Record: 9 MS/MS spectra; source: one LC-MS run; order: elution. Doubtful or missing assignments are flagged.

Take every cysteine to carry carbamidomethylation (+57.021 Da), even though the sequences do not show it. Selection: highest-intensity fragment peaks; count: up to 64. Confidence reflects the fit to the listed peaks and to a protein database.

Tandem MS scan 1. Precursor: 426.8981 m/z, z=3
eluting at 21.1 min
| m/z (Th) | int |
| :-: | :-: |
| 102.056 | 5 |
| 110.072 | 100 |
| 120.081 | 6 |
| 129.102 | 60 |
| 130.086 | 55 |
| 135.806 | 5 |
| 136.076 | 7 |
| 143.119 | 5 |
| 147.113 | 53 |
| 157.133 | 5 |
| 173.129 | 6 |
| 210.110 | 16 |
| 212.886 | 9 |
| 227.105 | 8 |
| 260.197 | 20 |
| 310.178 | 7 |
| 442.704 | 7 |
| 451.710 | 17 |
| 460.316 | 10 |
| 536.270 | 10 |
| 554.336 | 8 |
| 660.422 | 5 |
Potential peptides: unknown

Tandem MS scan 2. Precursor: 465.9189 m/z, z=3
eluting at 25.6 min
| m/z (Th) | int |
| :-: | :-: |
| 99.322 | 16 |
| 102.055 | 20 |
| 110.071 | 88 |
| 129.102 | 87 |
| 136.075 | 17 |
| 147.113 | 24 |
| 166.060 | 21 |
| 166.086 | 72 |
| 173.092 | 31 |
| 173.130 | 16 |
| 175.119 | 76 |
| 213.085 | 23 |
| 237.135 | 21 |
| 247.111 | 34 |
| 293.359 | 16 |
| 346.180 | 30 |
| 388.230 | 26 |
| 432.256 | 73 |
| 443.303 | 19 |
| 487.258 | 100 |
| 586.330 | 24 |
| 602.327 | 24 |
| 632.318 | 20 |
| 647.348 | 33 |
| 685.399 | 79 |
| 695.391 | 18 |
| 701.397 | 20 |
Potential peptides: no reliable match

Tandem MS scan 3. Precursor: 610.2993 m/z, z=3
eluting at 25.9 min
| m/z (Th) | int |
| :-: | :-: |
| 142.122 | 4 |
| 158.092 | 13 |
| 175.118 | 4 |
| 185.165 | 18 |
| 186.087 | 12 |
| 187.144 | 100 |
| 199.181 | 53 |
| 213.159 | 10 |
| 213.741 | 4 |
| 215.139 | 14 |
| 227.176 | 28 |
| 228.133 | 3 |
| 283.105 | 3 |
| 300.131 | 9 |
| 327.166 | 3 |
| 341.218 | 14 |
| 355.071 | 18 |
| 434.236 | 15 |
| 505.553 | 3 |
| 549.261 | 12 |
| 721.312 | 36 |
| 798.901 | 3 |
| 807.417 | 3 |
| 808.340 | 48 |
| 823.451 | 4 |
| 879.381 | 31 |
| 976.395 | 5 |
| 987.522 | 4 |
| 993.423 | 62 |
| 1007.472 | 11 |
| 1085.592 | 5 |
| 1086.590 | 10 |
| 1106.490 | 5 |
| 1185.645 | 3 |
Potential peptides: no peptide assigned

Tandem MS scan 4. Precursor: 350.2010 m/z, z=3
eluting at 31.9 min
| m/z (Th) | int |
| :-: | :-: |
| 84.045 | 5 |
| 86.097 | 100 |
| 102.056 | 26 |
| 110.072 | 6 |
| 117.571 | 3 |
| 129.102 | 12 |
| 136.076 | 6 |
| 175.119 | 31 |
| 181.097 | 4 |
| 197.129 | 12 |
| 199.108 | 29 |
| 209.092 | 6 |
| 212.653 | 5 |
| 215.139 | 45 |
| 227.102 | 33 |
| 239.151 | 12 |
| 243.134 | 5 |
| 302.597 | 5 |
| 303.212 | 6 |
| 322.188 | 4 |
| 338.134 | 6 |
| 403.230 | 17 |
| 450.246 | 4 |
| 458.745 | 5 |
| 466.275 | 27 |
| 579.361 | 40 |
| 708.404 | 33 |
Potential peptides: no confident match

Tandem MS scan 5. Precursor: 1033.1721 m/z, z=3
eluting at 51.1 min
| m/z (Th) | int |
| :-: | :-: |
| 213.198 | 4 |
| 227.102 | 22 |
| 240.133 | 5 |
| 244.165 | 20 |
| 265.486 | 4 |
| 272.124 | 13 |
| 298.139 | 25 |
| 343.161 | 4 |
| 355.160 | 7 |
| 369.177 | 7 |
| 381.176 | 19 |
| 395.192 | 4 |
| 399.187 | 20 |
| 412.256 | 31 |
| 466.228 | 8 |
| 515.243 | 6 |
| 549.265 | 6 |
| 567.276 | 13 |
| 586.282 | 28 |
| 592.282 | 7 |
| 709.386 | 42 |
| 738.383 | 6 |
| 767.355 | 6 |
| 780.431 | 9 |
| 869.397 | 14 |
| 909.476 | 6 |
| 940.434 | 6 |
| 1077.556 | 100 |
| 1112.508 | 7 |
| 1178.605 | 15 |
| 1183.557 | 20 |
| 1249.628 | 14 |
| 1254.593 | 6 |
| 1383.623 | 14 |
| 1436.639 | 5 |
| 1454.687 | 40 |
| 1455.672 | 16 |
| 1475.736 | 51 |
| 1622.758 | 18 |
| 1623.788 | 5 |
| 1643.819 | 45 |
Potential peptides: no peptide assigned

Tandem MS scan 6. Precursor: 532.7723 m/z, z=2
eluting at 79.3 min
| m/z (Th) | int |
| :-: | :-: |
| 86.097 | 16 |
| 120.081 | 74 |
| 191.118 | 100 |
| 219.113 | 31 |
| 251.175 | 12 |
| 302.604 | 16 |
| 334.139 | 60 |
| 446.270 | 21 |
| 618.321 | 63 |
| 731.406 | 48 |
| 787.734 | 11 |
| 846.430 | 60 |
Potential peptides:
1) AFDLGDALSR | highly likely
Mods: none
Precursor mass error: +0.2 ppm
Stretches of unproven order: A1-F2, G5-D6, A7-R10
Annotation: 446.270: y4, 618.321: y6, 731.406: y7, 846.430: y8, 219.113: b2, 334.139: b3, 191.118: a2, 86.097: Imm-L/I, 120.081: Imm-F

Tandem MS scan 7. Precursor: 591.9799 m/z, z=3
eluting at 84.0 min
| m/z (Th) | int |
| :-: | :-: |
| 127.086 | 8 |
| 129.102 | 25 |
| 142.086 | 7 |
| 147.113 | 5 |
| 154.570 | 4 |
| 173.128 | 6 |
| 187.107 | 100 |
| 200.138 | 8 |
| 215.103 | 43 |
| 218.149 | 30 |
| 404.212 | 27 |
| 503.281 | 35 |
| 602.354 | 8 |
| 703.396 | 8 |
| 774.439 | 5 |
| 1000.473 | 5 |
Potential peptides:
1) DVLGTAKDEAATVVGEAK | highly likely
Mods: none
Precursor mass error: +1.3 ppm
Stretches of unproven order: D1-V2, L3-A10, G15-E16
Annotation: 147.113: y1, 218.149: y2, 404.212: y4, 503.281: y5, 602.354: y6, 703.396: y7, 774.439: y8, 215.103: b2, 129.102: y1-H2O, 200.138: y2-H2O, 187.107: a2

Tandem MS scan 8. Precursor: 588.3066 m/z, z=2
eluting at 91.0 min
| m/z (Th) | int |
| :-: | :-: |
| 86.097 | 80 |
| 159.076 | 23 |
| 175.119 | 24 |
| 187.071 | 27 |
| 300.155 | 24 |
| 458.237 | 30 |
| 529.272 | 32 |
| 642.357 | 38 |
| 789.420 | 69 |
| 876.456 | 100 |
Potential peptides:
1) DALSFLAPADR | almost certain
Mods: none
Precursor mass error: +0.3 ppm
Stretches of unproven order: D1-A2, P8-D10
Annotation: 175.119: y1, 458.237: y4, 529.272: y5, 642.357: y6, 789.420: y7, 876.456: y8, 187.071: b2, 300.155: b3, 159.076: a2, 86.097: Imm-L/I

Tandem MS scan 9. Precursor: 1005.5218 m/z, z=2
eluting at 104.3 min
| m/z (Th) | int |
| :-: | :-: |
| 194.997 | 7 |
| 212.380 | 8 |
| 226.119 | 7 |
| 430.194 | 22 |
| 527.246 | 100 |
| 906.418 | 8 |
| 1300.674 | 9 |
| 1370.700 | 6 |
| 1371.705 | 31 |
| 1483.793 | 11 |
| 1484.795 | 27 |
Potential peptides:
1) VGVYSFDHPIIAALPPQGE | about even
Annotation: 430.194: y4, 527.246: y5, 1370.700: b13, 1483.793: b14, 226.119: int PQ

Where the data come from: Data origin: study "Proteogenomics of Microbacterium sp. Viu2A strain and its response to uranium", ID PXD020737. Taxon: Microbacterium sp. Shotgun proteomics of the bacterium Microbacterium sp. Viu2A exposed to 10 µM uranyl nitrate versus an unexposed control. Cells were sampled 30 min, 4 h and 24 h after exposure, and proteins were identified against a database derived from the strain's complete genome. Conditions of this sample: strain: Viu2A. Peptides were generated by digestion with trypsin. The instrument in this experiment was Q Exactive HF.